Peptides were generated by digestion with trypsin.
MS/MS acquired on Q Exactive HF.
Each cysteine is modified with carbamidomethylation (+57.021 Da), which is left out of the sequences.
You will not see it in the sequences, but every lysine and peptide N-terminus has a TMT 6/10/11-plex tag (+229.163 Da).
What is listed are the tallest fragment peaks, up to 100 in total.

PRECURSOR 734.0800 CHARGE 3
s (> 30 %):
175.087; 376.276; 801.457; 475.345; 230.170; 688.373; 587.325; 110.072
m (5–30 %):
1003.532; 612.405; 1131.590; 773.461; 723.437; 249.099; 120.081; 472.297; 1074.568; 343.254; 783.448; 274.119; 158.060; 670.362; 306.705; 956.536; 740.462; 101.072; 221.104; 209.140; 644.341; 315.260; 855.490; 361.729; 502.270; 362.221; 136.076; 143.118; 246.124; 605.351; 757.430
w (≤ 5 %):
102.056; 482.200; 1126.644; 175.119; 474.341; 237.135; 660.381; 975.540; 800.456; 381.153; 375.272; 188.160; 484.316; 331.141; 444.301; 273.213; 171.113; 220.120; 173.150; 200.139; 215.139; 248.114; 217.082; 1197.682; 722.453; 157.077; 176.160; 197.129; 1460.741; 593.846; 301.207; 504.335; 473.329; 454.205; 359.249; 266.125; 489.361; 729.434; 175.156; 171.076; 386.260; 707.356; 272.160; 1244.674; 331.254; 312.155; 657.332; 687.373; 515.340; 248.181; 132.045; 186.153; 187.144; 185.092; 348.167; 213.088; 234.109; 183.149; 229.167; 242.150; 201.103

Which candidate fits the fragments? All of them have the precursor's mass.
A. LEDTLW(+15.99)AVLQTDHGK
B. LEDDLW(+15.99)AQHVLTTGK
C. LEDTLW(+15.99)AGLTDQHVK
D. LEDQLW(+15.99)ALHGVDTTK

It's C: LEDTLW(+15.99)AGLTDQHVK. b and y ions that find a matching peak: 10 for A, 4 for B, 19 for C and 4 for D.

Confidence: fairly high
Assigned peaks:
  101.072 imm. Q
  102.056 imm. E
  110.072 imm. H
  143.118 int(GL-CO)
  171.113 int(GL)
  187.144 int(TL-CO)
  197.129 int(TL-H2O)
  209.140 int(HV-CO)
  215.139 int(TL)
  217.082 int(DT)
  230.170 cleaved tag
  237.135 int(HV)
  242.150 int(AGL)
  246.124 int(W(+15.99)A-CO)
  266.125 int(QH)
  272.160 int(GLT)
  274.119 int(W(+15.99)A)
  306.705 y3²⁺
  315.260 a1
  331.141 int(W(+15.99)AG)
  343.254 b1
  359.249 y1-NH3
  362.221 y4-NH3²⁺
  376.276 y1
  381.153 int(DQH)
  444.301 a2
  472.297 b2
  475.345 y2
  482.200 int(TDQH)
  587.325 b3
  612.405 y3
  660.381 a4
  670.362 b4-H2O
  688.373 b4
  722.453 y4-H2O
  723.437 y4-NH3
  740.462 y4
  773.461 a5
  783.448 b5-H2O
  801.457 b5
  855.490 y5
  956.536 y6
  975.540 a6
  1003.532 b6
  1074.568 b7
  1126.644 y8
  1131.590 b8
  1197.682 y9
  1244.674 b9
  1460.741 b11